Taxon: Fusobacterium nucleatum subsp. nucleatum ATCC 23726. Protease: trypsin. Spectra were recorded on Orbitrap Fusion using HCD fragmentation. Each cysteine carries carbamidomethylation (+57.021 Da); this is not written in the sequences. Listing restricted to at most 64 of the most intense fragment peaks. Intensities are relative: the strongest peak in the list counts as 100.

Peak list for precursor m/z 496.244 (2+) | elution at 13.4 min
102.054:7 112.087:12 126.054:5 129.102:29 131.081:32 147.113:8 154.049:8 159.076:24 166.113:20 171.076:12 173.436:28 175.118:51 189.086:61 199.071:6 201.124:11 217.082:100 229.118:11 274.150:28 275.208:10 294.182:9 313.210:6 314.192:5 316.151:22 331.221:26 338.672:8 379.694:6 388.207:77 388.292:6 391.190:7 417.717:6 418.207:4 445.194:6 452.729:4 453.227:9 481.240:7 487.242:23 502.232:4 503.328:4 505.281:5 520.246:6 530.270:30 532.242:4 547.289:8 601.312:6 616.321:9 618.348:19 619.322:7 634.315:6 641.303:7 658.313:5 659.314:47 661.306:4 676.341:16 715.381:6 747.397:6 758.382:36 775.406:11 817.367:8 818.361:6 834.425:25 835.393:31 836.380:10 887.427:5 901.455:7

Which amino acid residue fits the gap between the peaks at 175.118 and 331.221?
The gap equals 156.103 and corresponds to arginine (R), which has a residue mass of 156.101.

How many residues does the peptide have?
The peptide is 8 residues long.

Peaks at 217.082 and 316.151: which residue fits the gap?
The two peaks differ by 99.069; this matches valine (V), residue mass 99.068.

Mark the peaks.
imm E = 102.05 | imm R-NH3 = 112.09 | y1 = 175.12 | a2 = 189.09 | b2-H2O = 199.07 | internal-EV-CO = 201.12 | b2 = 217.08 | internal-EV = 229.12 | y4^2 = 274.15 | y2-H2O = 313.21 | y2-NH3 = 314.19 | b3 = 316.15 | y2 = 331.22 | y5^2 = 338.67 | y6-NH3^2 = 379.69 | y6^2 = 388.21 | b4 = 445.19 | y7^2 = 452.73 | precursor-H2O^2 = 487.24 | y4-NH3 = 530.27 | y4 = 547.29 | y5-NH3 = 659.31 | y5 = 676.34 | y6-NH3 = 758.38 | y6 = 775.41 | b7 = 817.37 | y7-NH3 = 887.43

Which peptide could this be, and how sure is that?
SEVESERR
Confidence: high, 99%

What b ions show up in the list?
b2, b3, b4 and b7.